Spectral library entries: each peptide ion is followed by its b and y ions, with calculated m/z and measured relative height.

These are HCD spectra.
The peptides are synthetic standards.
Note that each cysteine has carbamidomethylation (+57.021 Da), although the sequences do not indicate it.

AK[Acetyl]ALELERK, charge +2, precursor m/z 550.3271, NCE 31
147.1128	2	y1
242.1499	48	b2
303.2139	7	y2
313.1870	30	b3
426.2711	3	b4
429.7558	5	y7^2+
432.2565	4	y3
514.8086	20	y8^2+
545.3406	14	y4
555.3137	2	b5
674.3832	23	y5
787.4672	39	y6
858.5043	100	y7
953.5414	2	b8

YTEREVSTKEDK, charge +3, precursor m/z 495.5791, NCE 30
147.1128	13	y1
262.1397	14	y2
265.1183	6	b2
275.6346	1	b4^2+
310.6661	2	y5^2+
340.1559	3	b5^2+
354.1821	6	y6^2+
391.1823	6	y3
403.7163	7	y7^2+
433.2061	2	b7^2+
519.2773	9	y4
546.2882	7	y9^2+
547.7775	2	b9^2+
550.2620	2	b4
610.8095	46	y10^2+
612.2988	11	b10^2+
620.3250	8	y5
661.3333	100	y11^2+
669.8123	14	b11^2+
679.3046	24	b5
707.3570	21	y6
778.3730	7	b6
806.4254	2	y7
865.4050	5	b7
966.4527	4	b8

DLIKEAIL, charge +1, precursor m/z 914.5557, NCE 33
132.1019	1	y1
229.1183	96	b2
245.1860	4	y2
342.2024	50	b3
445.2657	1	y4
470.2973	9	b4
573.3607	42	y5
599.3399	80	b5
670.3770	100	b6
686.4447	5	y6
783.4611	26	b7

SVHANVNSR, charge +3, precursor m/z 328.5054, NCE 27
175.1190	57	y1
255.1270	4	b5^2+
262.1510	60	y2
295.1562	6	y5^2+
324.1666	29	b3
376.1939	100	y3
395.2037	35	b4
399.2043	7	y7^2+
475.2623	7	y4
509.2467	62	b5
589.3052	5	y5
608.3151	9	b6
660.3423	7	y6

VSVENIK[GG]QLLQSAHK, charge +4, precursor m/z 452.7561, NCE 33
147.1128	24	y1
187.1077	94	b2
221.6241	4	y4^2+
266.1607	18	y7^3+
284.1717	46	y2
342.1954	9	y6^2+
355.2088	17	y3
398.7374	8	y7^2+
415.2187	7	b4
442.2408	75	y4
529.2617	12	b5
570.2994	94	y5
583.8356	45	y9^2+
640.3777	22	y10^2+
642.3457	11	b6
683.3835	100	y6
697.3992	18	y11^2+
761.9205	33	y12^2+
762.9227	17	b13^2+
796.4676	62	y7
884.4836	5	b7
924.5261	47	y8
1012.5422	5	b8
1166.6641	13	y9

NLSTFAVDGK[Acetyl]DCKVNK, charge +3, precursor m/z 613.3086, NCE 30
147.1128	10	y1
228.1343	36	b2
261.1557	16	y2
315.1663	5	b3
360.2242	5	y3
488.3191	3	y4
495.7555	11	y8^2+
553.2690	13	y9^2+
563.2824	1	b5
602.8032	17	y10^2+
638.3217	35	y11^2+
648.3497	10	y5
711.8560	37	y12^2+
762.3798	26	y13^2+
763.3767	13	y6
805.8958	100	y14^2+
862.4378	4	y15^2+
933.4822	4	y7
990.5037	21	y8
1105.5306	36	y9
1204.5990	14	y10
1275.6361	8	y11

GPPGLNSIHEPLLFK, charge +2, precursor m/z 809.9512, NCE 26
147.1128	15	y1
155.0815	46	b2
294.1812	39	y2
407.2653	15	y3
422.2398	21	b5
536.2827	11	b6
542.3135	10	y9^2+
617.4021	38	y5
732.9141	48	y13^2+
736.3988	10	b8
736.8984	21	b14^2+
746.4447	10	y6
781.4405	18	y14^2+
873.4577	11	b9
883.5036	39	y7
1002.5003	46	b10
1083.6198	16	y9
1197.6626	33	y10
1212.6372	16	b12
1310.7467	10	y11
1325.7212	36	b13
1367.7682	20	y12
1464.8209	100	y13

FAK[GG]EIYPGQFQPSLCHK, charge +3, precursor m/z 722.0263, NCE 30
147.1128	5	y1
219.1128	6	b2
284.1717	8	y2
371.1892	14	y6^2+
444.2024	10	y3
461.2507	14	b3
508.7527	2	y8^2+
557.2864	3	y4
574.7904	3	b9^2+
590.2933	6	b4
601.2928	3	y10^2+
644.3185	7	y5
648.3246	13	b10^2+
649.8192	29	y11^2+
703.3774	13	b5
731.3508	14	y12^2+
741.3712	100	y6
852.4141	20	y14^2+
866.4407	29	b6
869.4298	4	y7
973.4831	4	y15^2+
1016.4982	15	y8
1020.5149	5	b8
1148.5735	10	b9
1201.5782	5	y10
1295.6418	3	b10
1298.6310	8	y11

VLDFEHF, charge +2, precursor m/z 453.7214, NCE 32
213.1598	17	b2
303.1452	100	y2
432.1878	16	y3
579.2562	19	y4
694.2831	61	y5
807.3672	35	y6

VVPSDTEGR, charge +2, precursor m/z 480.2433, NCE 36
175.1190	6	y1
199.1441	11	b2
232.1404	17	y2
361.1830	4	y3
381.1748	36	y7^2+
462.2307	36	y4
577.2576	34	y5
664.2897	100	y6
761.3424	74	y7

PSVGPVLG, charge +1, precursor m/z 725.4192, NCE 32
185.0921	47	b2
189.1234	19	y2
284.1605	31	b3
288.1918	5	y3
341.1819	73	b4
385.2445	100	y4
438.2347	20	b5
442.2660	62	y5
537.3031	81	b6
541.3344	21	y6
628.3665	8	y7
650.3872	60	b7